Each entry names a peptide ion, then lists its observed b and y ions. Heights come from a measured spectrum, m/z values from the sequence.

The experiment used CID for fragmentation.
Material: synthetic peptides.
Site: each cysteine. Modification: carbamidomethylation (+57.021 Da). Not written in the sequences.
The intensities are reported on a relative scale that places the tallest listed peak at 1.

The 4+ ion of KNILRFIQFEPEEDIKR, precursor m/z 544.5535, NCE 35
175.119,0.030 [y1]
208.653,0.110 [y3^2+]
266.166,0.040 [y4^2+]
303.214,0.060 [y2]
330.687,0.110 [y5^2+]
338.547,0.010 [b8^3+]
339.173,0.010 [y8^3+]
356.229,0.030 [b3]
386.745,0.010 [b6^2+]
416.298,0.060 [y3]
443.735,0.390 [y7^2+]
507.316,0.090 [b8^2+]
508.256,0.030 [y8^2+]
517.600,0.020 [y12^3+]
531.325,0.110 [y4]
569.634,0.020 [y13^3+]
580.851,0.100 [b9^2+]
581.791,0.090 [y9^2+]
607.328,0.110 [y14^3+]
625.414,0.010 [b5]
645.820,0.520 [y10^2+]
660.367,0.130 [y5]
683.037,1.000 [y16^3+]
693.898,0.020 [b11^2+]
702.362,0.010 [y11^2+]
758.420,0.190 [b12^2+]
772.483,0.020 [b6]
789.410,0.040 [y6]
822.941,0.020 [b13^2+]
880.454,0.130 [b14^2+]
885.567,0.050 [b7]
886.463,0.270 [y7]
910.489,0.040 [y14^2+]
1015.505,0.020 [y8]
1162.574,0.040 [y9]
1289.736,0.010 [b10]

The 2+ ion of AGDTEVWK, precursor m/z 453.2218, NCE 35
129.066,0.020 [b2]
147.113,0.122 [y1]
244.093,0.245 [b3]
333.192,0.469 [y2]
345.140,0.163 [b4]
389.193,0.122 [y6^2+]
417.703,0.041 [y7^2+]
432.261,0.265 [y3]
474.183,0.122 [b5]
561.303,0.306 [y4]
573.251,0.245 [b6]
662.351,0.551 [y5]
759.331,0.326 [b7]
777.378,1.000 [y6]
834.399,0.388 [y7]

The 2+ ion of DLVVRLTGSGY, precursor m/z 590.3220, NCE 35
182.081,0.200 [y1]
229.118,0.190 [b2]
239.103,0.160 [y2]
292.182,0.030 [b5^2+]
326.135,0.100 [y3]
328.187,0.230 [b3]
383.156,0.460 [y4]
399.248,0.020 [b7^2+]
426.732,0.020 [y8^2+]
427.255,0.120 [b4]
471.274,0.040 [b9^2+]
476.267,0.190 [y9^2+]
484.204,0.240 [y5]
499.785,0.900 [b10^2+]
532.809,0.040 [y10^2+]
583.356,0.090 [b5]
597.288,0.070 [y6]
696.440,0.250 [b6]
753.389,0.320 [y7]
797.488,1.000 [b7]
852.457,0.600 [y8]
854.509,0.260 [b8]
941.541,0.200 [b9]
951.526,0.250 [y9]
998.563,0.750 [b10]

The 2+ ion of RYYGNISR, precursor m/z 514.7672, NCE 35
175.119,0.470 [y1]
245.143,0.250 [y4^2+]
262.151,0.080 [y2]
320.172,0.080 [b2]
375.235,0.060 [y3]
427.711,0.090 [b7^2+]
436.717,0.080 [y7^2+]
483.235,0.160 [b3]
489.278,0.070 [y4]
540.257,0.090 [b4]
546.299,0.250 [y5]
654.299,0.480 [b5]
709.363,0.630 [y6]
767.383,0.690 [b6]
854.416,0.720 [b7]
872.426,1.000 [y7]

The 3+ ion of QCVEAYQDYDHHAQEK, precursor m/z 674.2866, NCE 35
289.096,0.038 [b2]
375.188,0.170 [y6^2+]
475.251,0.057 [y4]
514.233,0.189 [y8^2+]
571.747,0.170 [y9^2+]
612.310,0.076 [y5]
635.776,0.283 [y10^2+]
717.308,0.924 [y11^2+]
749.369,0.038 [y6]
752.826,1.000 [y12^2+]
809.323,0.038 [b13^2+]
817.348,0.849 [y13^2+]
864.396,0.151 [y7]
866.882,0.736 [y14^2+]
937.874,0.094 [b15^2+]
946.897,0.038 [y15^2+]

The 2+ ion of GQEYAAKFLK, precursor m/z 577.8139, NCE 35
186.087,0.312 [b2]
260.197,0.125 [y2]
315.130,0.312 [b3]
339.221,0.031 [y6^2+]
374.685,0.031 [b7^2+]
407.265,0.438 [y3]
420.753,0.109 [y7^2+]
448.219,0.031 [b8^2+]
478.193,0.172 [b4]
485.274,0.453 [y8^2+]
504.761,0.141 [b9^2+]
535.360,0.312 [y4]
549.230,0.375 [b5]
606.397,0.453 [y5]
620.267,0.141 [b6]
677.434,0.719 [y6]
748.362,0.094 [b7]
840.498,1.000 [y7]
895.431,0.203 [b8]
969.540,0.938 [y8]
1008.515,0.547 [b9]

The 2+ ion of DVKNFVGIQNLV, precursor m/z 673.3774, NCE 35
231.170,0.020 [y2]
343.198,0.030 [b3]
345.213,0.030 [y3]
457.241,0.040 [b4]
473.272,0.530 [y4]
558.296,0.090 [b10^2+]
566.330,0.100 [y10^2+]
586.356,0.090 [y5]
604.309,0.120 [b5]
614.838,1.000 [b11^2+]
643.377,0.300 [y6]
703.377,0.380 [b6]
742.446,0.140 [y7]
760.399,0.040 [b7]
873.483,0.880 [b8]
889.514,0.060 [y8]
1001.541,0.130 [b9]
1003.557,0.110 [y9]
1115.584,0.050 [b10]
1131.652,0.030 [y10]